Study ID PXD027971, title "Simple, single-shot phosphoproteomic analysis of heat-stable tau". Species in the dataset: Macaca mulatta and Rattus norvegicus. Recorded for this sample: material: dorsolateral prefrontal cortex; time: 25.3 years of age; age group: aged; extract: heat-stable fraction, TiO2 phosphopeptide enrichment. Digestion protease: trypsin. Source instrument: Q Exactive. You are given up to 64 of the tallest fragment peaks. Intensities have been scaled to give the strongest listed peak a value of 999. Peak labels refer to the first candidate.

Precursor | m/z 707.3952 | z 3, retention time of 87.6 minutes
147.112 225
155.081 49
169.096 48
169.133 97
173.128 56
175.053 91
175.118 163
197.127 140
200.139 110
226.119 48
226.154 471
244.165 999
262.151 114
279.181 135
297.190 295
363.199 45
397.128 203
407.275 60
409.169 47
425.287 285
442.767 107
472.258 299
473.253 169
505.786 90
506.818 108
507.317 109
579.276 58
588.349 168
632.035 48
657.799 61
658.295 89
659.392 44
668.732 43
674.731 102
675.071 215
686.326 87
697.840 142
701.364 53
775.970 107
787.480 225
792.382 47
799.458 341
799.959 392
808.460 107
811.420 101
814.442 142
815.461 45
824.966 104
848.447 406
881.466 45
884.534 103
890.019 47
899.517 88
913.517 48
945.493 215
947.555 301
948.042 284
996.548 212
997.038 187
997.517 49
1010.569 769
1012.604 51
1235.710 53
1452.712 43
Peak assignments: 147.112 y1 +K, 244.165 y2 +P, 472.258 y4 +PM, 701.364 y6 +TQ, 814.442 y7 +L, 913.517 y8 +V, 1010.569 y9 +P, 505.786 y9^2, 1235.710 y11 +PK, 848.447 y15^2, 996.548 y18^2 +PAK, 226.154 b2 +KP, 297.190 b3 +A, 425.287 b4 +K, 824.966 b15^2, 799.458 y15-H3PO4^2, 947.555 y18-H3PO4^2, 279.181 b3-H2O, 407.275 b4-H2O, 787.480 b8-H3PO4, 884.534 b9-H3PO4, 442.767 b9-H3PO4^2, 506.818 b10-H3PO4^2, 775.970 b15-H3PO4^2, 890.019 b17-H3PO4^2, 674.731 parent-H3PO4^3, 169.096 internal-PA, 169.133 internal-PV-CO, 197.127 internal-PV, 200.139 internal-AK, 226.119 internal-QP, 686.326 internal-PPVS[Phospho]PK, 507.317 b10-H3PO4^2 13C, 675.071 parent-H3PO4^3 13C, 799.959 y15-H3PO4^2 13C
Candidate: KPAKPPVS[Phospho]PKPVLTQPMPK
How sure: firm
Modifications: phosphorylation on S8
Elemental formula: C95H163N24O26PS
Mass error: +0.4 ppm
Cleavages seen: 12 of 18
Measured neutral mass: 2119.164 Da
Order not fixed by the main ion series: P5-S8, P9-K10, T14-Q15, P16-M17